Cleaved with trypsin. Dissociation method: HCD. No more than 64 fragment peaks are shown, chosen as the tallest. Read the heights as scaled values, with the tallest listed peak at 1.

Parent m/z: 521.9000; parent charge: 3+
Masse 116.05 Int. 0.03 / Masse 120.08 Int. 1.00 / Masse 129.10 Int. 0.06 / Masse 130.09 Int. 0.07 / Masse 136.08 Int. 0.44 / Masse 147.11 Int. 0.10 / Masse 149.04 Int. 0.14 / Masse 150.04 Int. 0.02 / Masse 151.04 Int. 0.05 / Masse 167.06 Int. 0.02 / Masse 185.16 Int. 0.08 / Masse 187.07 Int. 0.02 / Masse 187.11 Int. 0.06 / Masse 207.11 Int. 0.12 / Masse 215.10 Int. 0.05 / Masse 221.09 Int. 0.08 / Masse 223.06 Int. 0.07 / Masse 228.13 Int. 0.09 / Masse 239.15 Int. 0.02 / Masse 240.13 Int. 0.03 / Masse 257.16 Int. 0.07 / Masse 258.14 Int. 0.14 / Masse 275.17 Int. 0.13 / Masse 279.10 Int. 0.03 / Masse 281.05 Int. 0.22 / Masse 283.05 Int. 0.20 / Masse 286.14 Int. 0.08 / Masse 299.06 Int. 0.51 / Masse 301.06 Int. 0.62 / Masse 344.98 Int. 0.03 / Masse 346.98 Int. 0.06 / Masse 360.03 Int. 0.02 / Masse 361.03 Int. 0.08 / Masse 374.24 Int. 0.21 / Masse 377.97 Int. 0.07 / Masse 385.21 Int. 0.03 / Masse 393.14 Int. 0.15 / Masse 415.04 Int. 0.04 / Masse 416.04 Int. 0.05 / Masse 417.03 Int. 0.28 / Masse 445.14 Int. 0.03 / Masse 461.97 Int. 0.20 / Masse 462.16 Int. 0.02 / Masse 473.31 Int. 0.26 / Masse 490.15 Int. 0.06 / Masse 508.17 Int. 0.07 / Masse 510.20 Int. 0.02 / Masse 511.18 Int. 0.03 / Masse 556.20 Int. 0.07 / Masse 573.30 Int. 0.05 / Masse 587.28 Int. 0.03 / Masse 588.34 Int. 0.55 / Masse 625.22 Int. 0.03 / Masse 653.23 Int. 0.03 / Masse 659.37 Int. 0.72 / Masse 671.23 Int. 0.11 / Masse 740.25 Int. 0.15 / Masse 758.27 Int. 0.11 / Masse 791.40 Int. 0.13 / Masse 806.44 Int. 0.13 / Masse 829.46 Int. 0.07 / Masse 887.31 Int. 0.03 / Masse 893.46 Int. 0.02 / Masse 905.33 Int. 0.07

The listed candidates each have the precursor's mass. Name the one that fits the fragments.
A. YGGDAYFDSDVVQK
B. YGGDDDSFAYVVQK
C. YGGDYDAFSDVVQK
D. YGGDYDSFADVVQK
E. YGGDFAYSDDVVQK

The answer is YGGDYDSFADVVQK, option D. b and y ions matched to peaks: 7 for A, 7 for B, 10 for C, 12 for D and 7 for E.

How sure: 90%
Peak annotations:
147.11 → y1 +K
275.17 → y2 +Q
374.24 → y3 +V
473.31 → y4 +V
588.34 → y5 +D
659.37 → y6 +A
806.44 → y7 +F
393.14 → b4
556.20 → b5 +Y
671.23 → b6 +D
758.27 → b7 +S
905.33 → b8 +F
129.10 → y1-H2O
130.09 → y1-NH3
257.16 → y2-H2O
258.14 → y2-NH3
653.23 → b6-H2O
740.25 → b7-H2O
887.31 → b8-H2O
187.07 → internal AD
187.11 → internal DV-CO
215.10 → internal DV
228.13 → internal VQ
279.10 → internal DY
286.14 → internal ADV
385.21 → internal ADVV
120.08 → F immonium
136.08 → Y immonium